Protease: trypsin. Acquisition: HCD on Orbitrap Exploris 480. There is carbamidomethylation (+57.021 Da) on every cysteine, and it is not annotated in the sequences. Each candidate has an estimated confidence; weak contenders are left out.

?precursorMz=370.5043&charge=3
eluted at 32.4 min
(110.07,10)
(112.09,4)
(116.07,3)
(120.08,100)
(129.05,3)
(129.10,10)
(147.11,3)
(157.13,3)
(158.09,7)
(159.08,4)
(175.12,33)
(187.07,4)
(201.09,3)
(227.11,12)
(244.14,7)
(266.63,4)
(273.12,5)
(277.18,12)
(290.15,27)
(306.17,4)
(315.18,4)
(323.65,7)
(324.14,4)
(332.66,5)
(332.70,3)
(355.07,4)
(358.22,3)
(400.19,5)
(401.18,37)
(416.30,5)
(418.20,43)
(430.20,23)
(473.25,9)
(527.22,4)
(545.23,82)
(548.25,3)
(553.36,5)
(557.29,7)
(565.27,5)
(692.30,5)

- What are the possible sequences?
    SRADDFQDR: 99%

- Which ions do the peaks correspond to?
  {"imm R-NH3": 112.09, "imm F": 120.08, "b3++": 158.09, "int. AD-CO": 159.08, "y1": 175.12, "int. AD": 187.07, "y3-NH3++": 201.09, "b2-NH3": 227.11, "b2": 244.14, "b5++": 273.12, "y2": 290.15, "b3": 315.18, "y3-H2O": 400.19, "y3-NH3": 401.18, "y3": 418.20, "b4": 430.20, "b5-H2O": 527.22, "b5": 545.23, "y4-NH3": 548.25, "y4": 565.27, "b6": 692.30}